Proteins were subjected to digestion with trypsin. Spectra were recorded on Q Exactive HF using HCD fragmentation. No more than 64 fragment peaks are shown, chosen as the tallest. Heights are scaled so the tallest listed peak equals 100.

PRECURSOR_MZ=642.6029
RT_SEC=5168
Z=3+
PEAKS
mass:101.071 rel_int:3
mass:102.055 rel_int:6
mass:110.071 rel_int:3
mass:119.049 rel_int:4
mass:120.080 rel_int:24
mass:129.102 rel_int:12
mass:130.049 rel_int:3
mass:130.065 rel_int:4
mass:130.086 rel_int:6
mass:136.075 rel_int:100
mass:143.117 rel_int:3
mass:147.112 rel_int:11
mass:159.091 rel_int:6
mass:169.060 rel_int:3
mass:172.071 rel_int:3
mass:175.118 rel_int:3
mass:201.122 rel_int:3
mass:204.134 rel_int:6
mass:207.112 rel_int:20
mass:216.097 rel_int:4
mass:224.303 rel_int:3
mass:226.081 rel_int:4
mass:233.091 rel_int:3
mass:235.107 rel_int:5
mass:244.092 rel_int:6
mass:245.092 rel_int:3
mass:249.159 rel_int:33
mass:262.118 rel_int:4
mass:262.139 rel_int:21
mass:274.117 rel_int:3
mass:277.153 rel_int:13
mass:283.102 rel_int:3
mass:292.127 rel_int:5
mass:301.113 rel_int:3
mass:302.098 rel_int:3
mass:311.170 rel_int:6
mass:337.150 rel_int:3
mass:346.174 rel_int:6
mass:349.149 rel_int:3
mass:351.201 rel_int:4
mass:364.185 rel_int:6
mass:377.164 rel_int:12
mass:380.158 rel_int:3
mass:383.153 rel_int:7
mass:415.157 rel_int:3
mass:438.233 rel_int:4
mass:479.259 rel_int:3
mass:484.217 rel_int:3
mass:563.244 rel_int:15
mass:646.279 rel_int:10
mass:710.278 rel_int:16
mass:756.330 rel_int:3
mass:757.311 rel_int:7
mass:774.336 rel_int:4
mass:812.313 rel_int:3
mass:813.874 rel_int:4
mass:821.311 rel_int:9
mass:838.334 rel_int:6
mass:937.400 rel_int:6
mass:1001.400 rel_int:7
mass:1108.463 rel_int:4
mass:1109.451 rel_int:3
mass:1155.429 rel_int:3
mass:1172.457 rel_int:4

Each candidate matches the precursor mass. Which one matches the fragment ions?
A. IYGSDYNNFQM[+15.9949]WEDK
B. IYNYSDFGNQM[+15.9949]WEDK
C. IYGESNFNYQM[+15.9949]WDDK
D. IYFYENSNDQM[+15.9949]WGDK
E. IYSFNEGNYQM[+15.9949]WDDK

Chosen: E (IYSFNEGNYQM[+15.9949]WDDK). Matched b and y fragment ions: 3 for A, 4 for B, 8 for C, 3 for D and 10 for E.

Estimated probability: 99%
Fragment ions:
147.112,y_1
262.139,y_2
377.164,y_3
563.244,y_4
710.278,y_5
838.334,y_6
1001.400,y_7
1172.457,y_9
277.153,b_2
364.185,b_3
129.102,y_1-H2O
130.086,y_1-NH3
646.279,y_5-CH4SO
774.336,y_6-CH4SO
821.311,y_6-NH3
937.400,y_7-CH4SO
1108.463,y_9-CH4SO
1155.429,y_9-NH3
346.174,b_3-H2O
249.159,a_2
172.071,int GN
207.112,int SF-CO
216.097,int NE-CO
226.081,int NE-H2O
235.107,int SF
244.092,int NE
262.118,int FN
283.102,int NEG-H2O
292.127,int YQ
301.113,int NEG
349.149,int SFN
415.157,int NEGN
101.071,Imm-Q
102.055,Imm-E
120.080,Imm-F
136.075,Imm-Y
159.091,Imm-W